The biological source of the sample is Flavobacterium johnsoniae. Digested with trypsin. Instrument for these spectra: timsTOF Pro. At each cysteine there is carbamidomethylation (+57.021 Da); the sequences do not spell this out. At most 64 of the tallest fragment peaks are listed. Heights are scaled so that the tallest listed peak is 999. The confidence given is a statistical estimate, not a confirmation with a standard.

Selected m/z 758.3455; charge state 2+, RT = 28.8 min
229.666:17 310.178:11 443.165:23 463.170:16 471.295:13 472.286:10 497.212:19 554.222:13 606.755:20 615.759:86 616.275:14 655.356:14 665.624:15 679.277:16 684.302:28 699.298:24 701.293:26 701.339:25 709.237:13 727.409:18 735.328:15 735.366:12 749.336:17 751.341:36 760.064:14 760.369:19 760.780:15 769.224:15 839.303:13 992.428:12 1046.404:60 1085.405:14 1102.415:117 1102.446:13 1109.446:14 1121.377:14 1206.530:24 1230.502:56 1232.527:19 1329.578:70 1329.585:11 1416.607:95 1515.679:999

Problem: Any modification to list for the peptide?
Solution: No, nothing to report.

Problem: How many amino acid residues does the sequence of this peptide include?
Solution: Residues: 13.

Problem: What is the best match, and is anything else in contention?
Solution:
- VSVKGDDMCDVYK (99%)

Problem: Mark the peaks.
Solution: 1515.679 [precursor] | 1102.415 [y9] | 1416.607 [y12] | 615.759 [y10²⁺] | 1329.578 [y11] | 1230.502 [y10] | 684.302 [y5] | 701.339 [b7] | 1206.530 [b11] | 606.755 [y10-H2O²⁺] | 749.336 [precursor-H2O²⁺] | 1085.405 [y9-NH3] | 554.222 [b10²⁺] | 471.295 [b5] | 992.428 [b9] | 310.178 [y2]

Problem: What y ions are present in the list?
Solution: y2, y5, y9, y10, y11 and y12.